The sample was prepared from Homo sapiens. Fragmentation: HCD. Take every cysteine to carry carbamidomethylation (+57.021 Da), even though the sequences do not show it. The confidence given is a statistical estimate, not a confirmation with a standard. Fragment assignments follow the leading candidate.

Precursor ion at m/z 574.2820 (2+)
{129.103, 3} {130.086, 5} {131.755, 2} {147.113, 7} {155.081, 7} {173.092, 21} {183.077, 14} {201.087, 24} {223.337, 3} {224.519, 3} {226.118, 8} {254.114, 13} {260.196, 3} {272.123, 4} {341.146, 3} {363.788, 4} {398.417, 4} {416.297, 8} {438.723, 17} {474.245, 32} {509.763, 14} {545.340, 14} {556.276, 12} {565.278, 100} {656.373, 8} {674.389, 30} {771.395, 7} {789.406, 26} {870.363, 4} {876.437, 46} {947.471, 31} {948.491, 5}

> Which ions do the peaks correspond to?
147.11 is y(1), 260.20 is y(2), 416.30 is y(3), 545.34 is y(4), 674.39 is y(5), 789.41 is y(6), 876.44 is y(7), 438.72 is y(7)^2+, 947.47 is y(8), 474.25 is y(8)^2+, 509.76 is y(9)^2+, 201.09 is b(2), 272.12 is b(3), 129.10 is y(1)-18, 130.09 is y(1)-17, 656.37 is y(5)-18, 771.40 is y(6)-18, 183.08 is b(2)-18, 254.11 is b(3)-18, 341.15 is b(4)-18, 870.36 is b(8)-18, 173.09 is a(2), 565.28 is p-18^2+

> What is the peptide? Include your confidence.
EAASDEERLK [very high]

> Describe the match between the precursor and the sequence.
Since the calculated m/z is 574.2831, the error works out to -1.9 ppm.

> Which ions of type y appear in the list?
y1, y2, y3, y4, y5, y6, y7, y8 and y9.